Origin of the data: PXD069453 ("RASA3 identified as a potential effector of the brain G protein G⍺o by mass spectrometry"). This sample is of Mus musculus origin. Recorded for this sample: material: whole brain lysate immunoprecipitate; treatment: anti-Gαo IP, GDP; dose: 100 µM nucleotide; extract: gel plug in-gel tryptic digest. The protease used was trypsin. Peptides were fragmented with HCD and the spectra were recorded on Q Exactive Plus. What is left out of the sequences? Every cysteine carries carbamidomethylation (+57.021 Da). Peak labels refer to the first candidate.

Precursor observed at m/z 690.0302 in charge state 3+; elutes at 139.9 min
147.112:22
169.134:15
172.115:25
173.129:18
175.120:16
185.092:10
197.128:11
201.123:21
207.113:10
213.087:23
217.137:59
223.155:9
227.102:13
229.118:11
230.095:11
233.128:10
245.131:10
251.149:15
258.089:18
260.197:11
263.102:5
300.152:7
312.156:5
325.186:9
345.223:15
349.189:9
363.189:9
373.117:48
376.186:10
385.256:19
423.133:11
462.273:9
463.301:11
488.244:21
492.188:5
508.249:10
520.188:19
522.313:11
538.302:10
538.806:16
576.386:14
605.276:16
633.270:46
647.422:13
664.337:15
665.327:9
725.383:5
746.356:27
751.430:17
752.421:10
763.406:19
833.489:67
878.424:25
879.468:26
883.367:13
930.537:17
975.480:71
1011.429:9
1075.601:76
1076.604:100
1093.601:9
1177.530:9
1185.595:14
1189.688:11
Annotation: y1 147.112 | y3 349.189 | y4 462.273 | y6 664.337 | y7 763.406 | y8 878.424 | y9 975.480 | y9^2+ 488.244 | b4 463.301 | b5 576.386 | b6 647.422 | b8 833.489 | b9 930.537 | b10 1093.601 | b10-18 1075.601 | b10-18^2+ 538.302 | int DLA 300.152 | int PDV 312.156 | b10-18 M+1 1076.604
Peptide candidates: {"VLLHLAADPYPDVSDLAMK": 0.99}
Molecular formula: C94H150N22O28S
Theoretical neutral mass: 2067.0711 Da
Error: -1.1 ppm
Matched intensity: 42%
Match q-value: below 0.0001
Species: Mus musculus
Order taken from the database: V1-H4, A7-D8, S14-D15, A17-M18